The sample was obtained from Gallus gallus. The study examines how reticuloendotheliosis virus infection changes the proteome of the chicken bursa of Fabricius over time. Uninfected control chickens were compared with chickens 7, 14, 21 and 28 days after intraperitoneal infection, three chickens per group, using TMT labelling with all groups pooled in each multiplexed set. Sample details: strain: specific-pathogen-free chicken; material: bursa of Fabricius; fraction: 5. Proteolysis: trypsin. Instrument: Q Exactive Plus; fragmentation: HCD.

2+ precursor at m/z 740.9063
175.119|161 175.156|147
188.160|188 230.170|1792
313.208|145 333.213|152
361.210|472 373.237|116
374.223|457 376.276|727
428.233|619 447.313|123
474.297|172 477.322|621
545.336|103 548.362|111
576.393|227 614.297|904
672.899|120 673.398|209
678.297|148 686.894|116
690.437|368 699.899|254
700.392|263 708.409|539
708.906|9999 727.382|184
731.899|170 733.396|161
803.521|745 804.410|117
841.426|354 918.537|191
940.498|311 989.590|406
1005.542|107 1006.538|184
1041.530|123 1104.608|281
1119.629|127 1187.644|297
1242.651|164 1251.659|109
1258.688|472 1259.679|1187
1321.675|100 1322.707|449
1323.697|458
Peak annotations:
ion	m/z
cleaved tag	230.17
y1	376.28
b2-CH4SO	428.23
y2	477.32
y3	576.39
b4-CH4SO	614.30
b4	678.30
y4	690.44
parent-CH4SO^2	708.91
b5-CH4SO	727.38
parent-H2O^2	731.90
y5	803.52
b6-CH4SO	841.43
y6	918.54
b7-CH4SO	940.50
y7	989.59
y8	1104.61
Sequence: [TMT6plex]-M[Oxidation]DADINVTK[TMT6plex], probability 99%
Chemical formula: C57[13C]8H111N13[15N]2O21S | Calculated mass: 1479.8009 Da | Precursor mass error: -1.9 ppm | Backbone bonds with an ion: 8 of 8 | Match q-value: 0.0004 | Taxon: Gallus gallus